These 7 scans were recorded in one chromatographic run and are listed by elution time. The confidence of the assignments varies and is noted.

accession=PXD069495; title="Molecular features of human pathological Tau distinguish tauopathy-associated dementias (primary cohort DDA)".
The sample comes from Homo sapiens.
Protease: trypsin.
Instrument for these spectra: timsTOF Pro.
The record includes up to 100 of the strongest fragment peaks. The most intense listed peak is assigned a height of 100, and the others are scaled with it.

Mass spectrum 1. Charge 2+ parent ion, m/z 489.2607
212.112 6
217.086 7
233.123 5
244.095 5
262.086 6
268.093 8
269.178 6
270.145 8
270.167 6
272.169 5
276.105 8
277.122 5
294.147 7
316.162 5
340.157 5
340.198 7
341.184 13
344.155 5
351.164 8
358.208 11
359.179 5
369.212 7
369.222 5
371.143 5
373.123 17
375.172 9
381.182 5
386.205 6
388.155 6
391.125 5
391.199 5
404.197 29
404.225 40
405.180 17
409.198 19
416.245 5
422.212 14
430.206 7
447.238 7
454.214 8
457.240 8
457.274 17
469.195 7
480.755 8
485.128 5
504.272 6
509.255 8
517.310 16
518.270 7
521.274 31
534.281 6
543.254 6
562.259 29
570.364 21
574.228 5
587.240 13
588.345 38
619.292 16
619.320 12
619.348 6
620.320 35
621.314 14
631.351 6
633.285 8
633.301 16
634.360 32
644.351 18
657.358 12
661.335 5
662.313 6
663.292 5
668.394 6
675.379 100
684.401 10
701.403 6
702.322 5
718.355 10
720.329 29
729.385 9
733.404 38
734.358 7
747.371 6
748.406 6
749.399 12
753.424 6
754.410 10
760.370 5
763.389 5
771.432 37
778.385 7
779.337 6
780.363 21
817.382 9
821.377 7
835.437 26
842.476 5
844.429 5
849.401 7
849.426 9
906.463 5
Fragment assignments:
m/z 294.147: y_2 +M(+15.99)K
m/z 422.212: y_3 +Q
m/z 521.274: y_4 +V
m/z 634.360: y_5 +I
m/z 748.406: y_6 +N
m/z 835.437: y_7 +S
m/z 906.463: y_8 +A
m/z 344.155: b_4
m/z 457.240: b_5 +I
m/z 277.122: y_2-NH3
m/z 358.208: y_3-CH4SO
m/z 404.197: y_3-H2O
m/z 405.180: y_3-NH3
m/z 457.274: y_4-CH4SO
m/z 570.364: y_5-CH4SO
m/z 684.401: y_6-CH4SO
m/z 771.432: y_7-CH4SO
m/z 842.476: y_8-CH4SO
m/z 316.162: a_4
Proposed peptides:
* AASNIVQM(+15.99)K (probable, 90%)
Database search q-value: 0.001
Source protein: Proteasome subunit beta type-2 (PSMB2, P49721)
Residues: 21-29
Organism: Homo sapiens

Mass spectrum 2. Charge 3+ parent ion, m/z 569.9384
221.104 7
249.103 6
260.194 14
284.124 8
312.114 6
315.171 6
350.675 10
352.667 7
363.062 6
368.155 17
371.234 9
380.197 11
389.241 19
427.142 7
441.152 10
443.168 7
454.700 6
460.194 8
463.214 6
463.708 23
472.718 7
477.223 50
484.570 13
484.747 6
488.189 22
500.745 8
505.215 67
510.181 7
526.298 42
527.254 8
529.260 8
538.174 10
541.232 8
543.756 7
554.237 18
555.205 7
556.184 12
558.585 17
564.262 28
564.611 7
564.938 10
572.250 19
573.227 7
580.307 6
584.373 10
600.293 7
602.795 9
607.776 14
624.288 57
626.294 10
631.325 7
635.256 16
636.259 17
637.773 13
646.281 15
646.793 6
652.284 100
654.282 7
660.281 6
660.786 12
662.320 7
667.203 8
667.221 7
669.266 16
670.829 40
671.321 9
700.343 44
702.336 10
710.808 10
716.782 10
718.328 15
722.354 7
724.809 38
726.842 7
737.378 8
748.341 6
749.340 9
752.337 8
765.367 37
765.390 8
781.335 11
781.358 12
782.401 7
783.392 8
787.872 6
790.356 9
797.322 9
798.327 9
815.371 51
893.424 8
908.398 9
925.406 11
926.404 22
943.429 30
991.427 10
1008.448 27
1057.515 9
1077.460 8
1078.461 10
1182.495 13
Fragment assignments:
m/z 260.194: y_2 +LK
m/z 389.241: y_3 +E
m/z 526.298: y_4 +H
m/z 700.343: y_5 +C(+71.04)
m/z 350.675: y_5(2+)
m/z 815.371: y_6 +D
m/z 943.429: y_7 +Q
m/z 670.829: y_10(2+) +HFL
m/z 368.155: b_3 +(-18.01)-EQQ
m/z 505.215: b_4 +H
m/z 652.284: b_5 +F
m/z 765.367: b_6 +L
m/z 893.424: b_7 +Q
m/z 1008.448: b_8 +D
m/z 1182.495: b_9 +C(+71.04)
m/z 660.281: b_10(2+) +H
m/z 724.809: b_11(2+) +E
m/z 926.404: y_7-NH3
m/z 463.214: y_7-H2O(2+)
m/z 463.708: y_7-NH3(2+)
m/z 488.189: b_4-NH3
m/z 635.256: b_5-NH3
m/z 748.341: b_6-NH3
m/z 991.427: b_8-NH3
m/z 477.223: a_4
m/z 624.288: a_5
m/z 564.262: parent-NH3(3+)
m/z 312.114: internal-C(+71.04)H
m/z 441.152: internal-C(+71.04)HE
m/z 554.237: internal-C(+71.04)HEL
m/z 556.184: internal-DC(+71.04)HE
Proposed peptides:
* (-18.01)-EQQHFLQDC(+71.04)HELK (likely, 70%)

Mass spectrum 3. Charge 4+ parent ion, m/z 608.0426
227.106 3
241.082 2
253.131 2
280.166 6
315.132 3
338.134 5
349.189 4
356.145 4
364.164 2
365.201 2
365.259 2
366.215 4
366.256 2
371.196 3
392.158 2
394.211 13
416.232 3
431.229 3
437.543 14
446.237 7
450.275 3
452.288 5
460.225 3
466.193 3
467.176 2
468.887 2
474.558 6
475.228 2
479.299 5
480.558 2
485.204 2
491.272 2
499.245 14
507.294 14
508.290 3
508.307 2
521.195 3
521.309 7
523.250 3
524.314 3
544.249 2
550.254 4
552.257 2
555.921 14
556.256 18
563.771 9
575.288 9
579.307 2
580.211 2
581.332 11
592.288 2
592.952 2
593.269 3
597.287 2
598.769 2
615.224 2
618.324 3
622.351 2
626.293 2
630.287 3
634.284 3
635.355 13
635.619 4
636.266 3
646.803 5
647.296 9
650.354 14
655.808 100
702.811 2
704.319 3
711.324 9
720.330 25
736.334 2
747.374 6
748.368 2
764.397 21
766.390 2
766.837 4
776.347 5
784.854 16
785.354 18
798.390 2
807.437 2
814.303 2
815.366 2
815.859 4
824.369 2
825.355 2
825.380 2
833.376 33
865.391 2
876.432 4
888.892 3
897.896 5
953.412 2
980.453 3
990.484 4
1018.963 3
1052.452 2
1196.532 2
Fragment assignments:
m/z 446.237: y_4
m/z 575.288: y_5 +E
m/z 704.319: y_6 +E
m/z 499.245: y_8(2+) +HR
m/z 563.771: y_9(2+) +E
m/z 655.808: y_11(2+) +PS
m/z 437.543: y_11(3+)
m/z 720.330: y_12(2+) +E
m/z 480.558: y_12(3+)
m/z 784.854: y_13(2+) +E
m/z 833.376: y_14(2+) +P
m/z 555.921: y_14(3+)
m/z 897.896: y_15(2+) +E
m/z 394.211: b_5
m/z 507.294: b_6 +I
m/z 635.355: b_7 +Q
m/z 764.397: b_8 +E
m/z 990.484: b_10 +PE
m/z 785.354: b_15(2+)
m/z 980.453: y_8-NH3
m/z 1196.532: y_10-NH3
m/z 598.769: y_10-NH3(2+)
m/z 646.803: y_11-H2O(2+)
m/z 647.296: y_11-NH3(2+)
m/z 711.324: y_12-H2O(2+)
m/z 824.369: y_14-H2O(2+)
m/z 888.892: y_15-H2O(2+)
m/z 953.412: y_16-NH3(2+)
m/z 618.324: b_7-NH3
m/z 747.374: b_8-NH3
m/z 776.347: b_15-H2O(2+)
m/z 366.215: a_5
m/z 479.299: a_6
m/z 280.166: internal-S(-18.01)PI
m/z 338.134: internal-EPE-H2O
m/z 356.145: internal-EPE
m/z 371.196: internal-IQE
m/z 452.288: internal-PIIQ
m/z 552.257: internal-EHRE
m/z 581.332: internal-PIIQE
m/z 736.334: internal-PSEHRE
m/z 556.256: y_14(3+) M+1
Proposed peptides:
* GGS(-18.01)PIIQEPEEPSEHREESSPR (likely, 80%)

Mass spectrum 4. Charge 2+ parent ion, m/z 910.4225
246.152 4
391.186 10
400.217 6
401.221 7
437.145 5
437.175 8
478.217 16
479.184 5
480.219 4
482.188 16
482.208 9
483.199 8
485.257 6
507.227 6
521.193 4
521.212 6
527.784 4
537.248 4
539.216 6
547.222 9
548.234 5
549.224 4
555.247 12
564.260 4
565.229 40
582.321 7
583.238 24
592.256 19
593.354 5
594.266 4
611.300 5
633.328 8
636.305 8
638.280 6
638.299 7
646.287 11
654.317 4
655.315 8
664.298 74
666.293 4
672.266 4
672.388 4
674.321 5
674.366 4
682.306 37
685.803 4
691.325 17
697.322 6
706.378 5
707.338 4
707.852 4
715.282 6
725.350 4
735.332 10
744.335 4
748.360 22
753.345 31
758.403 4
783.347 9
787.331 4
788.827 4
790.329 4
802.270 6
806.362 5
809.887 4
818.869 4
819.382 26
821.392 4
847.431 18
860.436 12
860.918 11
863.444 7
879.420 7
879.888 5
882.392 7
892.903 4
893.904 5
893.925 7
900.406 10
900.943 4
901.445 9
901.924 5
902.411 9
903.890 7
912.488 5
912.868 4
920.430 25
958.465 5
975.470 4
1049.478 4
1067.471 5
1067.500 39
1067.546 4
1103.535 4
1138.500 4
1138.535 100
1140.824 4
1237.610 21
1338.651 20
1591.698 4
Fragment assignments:
m/z 391.186: y_3 +EDK
m/z 478.217: y_4 +S
m/z 592.256: y_5 +N
m/z 691.325: y_6 +V
m/z 819.382: y_7 +Q
m/z 920.430: y_8 +T
m/z 1067.500: y_9 +F
m/z 1138.535: y_10 +A
m/z 1237.610: y_11 +V
m/z 1338.651: y_12 +T
m/z 482.188: b_4
m/z 583.238: b_5 +T
m/z 682.306: b_6 +V
m/z 753.345: b_7 +A
m/z 900.406: b_8 +F
m/z 787.331: y_14-NH3(2+)
m/z 565.229: b_5-H2O
m/z 664.298: b_6-H2O
m/z 735.332: b_7-H2O
m/z 555.247: a_5
m/z 725.350: a_7
Proposed peptides:
* KTC(+47.98)TTVAFTQVNSEDK (unlikely, 35%)

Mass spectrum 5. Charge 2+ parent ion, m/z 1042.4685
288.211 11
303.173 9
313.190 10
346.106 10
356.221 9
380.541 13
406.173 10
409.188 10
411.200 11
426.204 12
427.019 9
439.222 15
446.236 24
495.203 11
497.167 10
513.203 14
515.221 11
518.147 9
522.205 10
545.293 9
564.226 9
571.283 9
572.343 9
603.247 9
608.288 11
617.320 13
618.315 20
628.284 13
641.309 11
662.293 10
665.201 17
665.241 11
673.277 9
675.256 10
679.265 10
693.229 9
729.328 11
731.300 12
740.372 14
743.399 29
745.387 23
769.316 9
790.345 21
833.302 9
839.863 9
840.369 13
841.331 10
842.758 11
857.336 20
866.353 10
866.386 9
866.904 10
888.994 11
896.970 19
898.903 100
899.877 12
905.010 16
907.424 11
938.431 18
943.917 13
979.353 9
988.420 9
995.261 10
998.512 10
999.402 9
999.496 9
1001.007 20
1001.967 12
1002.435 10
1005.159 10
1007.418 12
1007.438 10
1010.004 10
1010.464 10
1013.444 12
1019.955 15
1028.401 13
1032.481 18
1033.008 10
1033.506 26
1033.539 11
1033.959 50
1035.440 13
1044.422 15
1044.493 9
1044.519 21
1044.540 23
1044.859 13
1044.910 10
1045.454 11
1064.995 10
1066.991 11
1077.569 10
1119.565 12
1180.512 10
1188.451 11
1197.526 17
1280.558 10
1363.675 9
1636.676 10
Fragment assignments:
m/z 439.222: y_3 +YEK
m/z 1197.526: y_11
m/z 729.328: y_13(2+) +LM(+15.99)
m/z 898.903: y_16(2+) +PNQ
m/z 740.372: b_6
m/z 1002.435: b_8 +M(+15.99)N(+0.98)
m/z 1280.558: y_12-CH4SO
m/z 866.904: y_16-CH4SO(2+)
m/z 938.431: b_8-CH4SO
m/z 1010.464: parent-CH4SO(2+)
m/z 1033.959: parent-NH3(2+)
Proposed peptides:
* WTPNQLM(+15.99)N(+0.98)GSVGDLDYEK (likely, 65%)

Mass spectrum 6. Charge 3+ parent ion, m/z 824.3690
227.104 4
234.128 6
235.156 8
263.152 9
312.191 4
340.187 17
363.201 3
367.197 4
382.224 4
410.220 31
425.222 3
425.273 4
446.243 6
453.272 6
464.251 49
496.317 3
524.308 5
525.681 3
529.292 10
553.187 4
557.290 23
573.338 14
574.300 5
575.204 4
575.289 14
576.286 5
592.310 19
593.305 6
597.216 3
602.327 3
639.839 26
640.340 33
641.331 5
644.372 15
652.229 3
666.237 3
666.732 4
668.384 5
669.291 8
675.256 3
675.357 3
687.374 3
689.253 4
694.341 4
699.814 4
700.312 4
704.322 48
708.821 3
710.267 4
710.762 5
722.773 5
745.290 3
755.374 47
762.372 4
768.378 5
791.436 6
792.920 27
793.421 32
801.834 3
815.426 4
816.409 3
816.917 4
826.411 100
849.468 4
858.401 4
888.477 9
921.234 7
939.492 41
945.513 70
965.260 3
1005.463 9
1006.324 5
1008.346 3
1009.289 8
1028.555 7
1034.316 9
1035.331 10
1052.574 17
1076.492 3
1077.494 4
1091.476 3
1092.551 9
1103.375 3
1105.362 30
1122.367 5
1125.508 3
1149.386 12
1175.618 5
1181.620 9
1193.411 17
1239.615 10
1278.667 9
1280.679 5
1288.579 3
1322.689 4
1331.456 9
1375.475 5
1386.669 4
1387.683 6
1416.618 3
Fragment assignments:
m/z 367.197: y_3 +YGK
m/z 464.251: y_4 +P
m/z 592.310: y_5 +Q
m/z 755.374: y_6 +Y
m/z 826.411: y_7 +A
m/z 939.492: y_8 +I
m/z 1052.574: y_9 +I
m/z 1181.620: y_10 +E
m/z 1278.667: y_11 +P
m/z 639.839: y_11(2+)
m/z 675.357: y_12(2+) +A
m/z 1009.289: b_8
m/z 1122.367: b_9 +I
m/z 1193.411: b_10 +A
m/z 575.289: y_5-NH3
m/z 340.187: internal-PEI
m/z 453.272: internal-PEII
m/z 524.308: internal-PEIIA
m/z 687.374: internal-PEIIAY
m/z 640.340: y_11(2+) M+1
Proposed peptides:
* TFC(+71.04)GTPDYIAPEIIAYQPYGK with an iron(III) ion in place of three protons (+52.911 Da) (unlocalised) (probable, 90%)

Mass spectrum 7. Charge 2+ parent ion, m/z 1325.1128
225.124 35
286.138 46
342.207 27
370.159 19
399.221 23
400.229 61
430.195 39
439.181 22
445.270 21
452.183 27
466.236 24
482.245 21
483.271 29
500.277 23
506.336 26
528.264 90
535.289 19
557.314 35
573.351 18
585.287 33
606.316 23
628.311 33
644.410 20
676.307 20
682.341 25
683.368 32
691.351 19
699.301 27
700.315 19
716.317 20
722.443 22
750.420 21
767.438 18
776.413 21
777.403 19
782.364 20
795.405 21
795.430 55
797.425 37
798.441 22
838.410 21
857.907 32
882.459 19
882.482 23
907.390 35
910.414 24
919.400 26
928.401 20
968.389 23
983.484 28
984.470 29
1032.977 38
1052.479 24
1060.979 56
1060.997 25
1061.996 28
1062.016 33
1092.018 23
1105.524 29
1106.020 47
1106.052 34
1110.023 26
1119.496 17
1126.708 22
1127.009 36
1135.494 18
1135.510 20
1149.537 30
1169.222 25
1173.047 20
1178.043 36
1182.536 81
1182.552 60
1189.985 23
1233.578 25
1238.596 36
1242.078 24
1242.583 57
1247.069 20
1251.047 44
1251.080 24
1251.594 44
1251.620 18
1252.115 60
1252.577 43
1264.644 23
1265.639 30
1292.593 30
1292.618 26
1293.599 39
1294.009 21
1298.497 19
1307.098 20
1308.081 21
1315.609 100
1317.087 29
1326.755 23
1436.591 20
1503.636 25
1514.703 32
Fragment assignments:
m/z 439.181: y_4
m/z 699.301: y_6 +M(+15.99)I
m/z 907.390: y_8 +AH
m/z 1135.510: y_10 +DI
m/z 1032.977: y_18(2+)
m/z 1182.536: y_21(2+) +IEG
m/z 1247.069: y_22(2+) +E
m/z 286.138: b_3 +GVE
m/z 399.221: b_4 +I
m/z 528.264: b_5 +E
m/z 585.287: b_6 +G
m/z 682.341: b_7 +P
m/z 795.430: b_8 +L
m/z 882.459: b_9 +S
m/z 1514.703: b_14
m/z 1106.020: b_20(2+)
m/z 1149.537: b_21(2+) +S
m/z 1178.043: b_22(2+) +G
m/z 1251.594: b_23(2+) +F
m/z 1052.479: y_19-H2O(2+)
m/z 777.403: b_8-H2O
m/z 1242.583: b_23-H2O(2+)
Proposed peptides:
* GVEIEGPLSTETN(+0.98)WDIAHM(+15.99)ISGFE (likely, 75%)
* GVEIEGPLSTETNWDIAHM(+15.99)ISGFE picked at isotope +1 (unlikely, 10%)
Either deamidation, or the instrument picked a heavier isotope.
Source protein: Proteasome subunit beta type-4 (PSMB4, P28070)
Residues: 241-264
Organism: Homo sapiens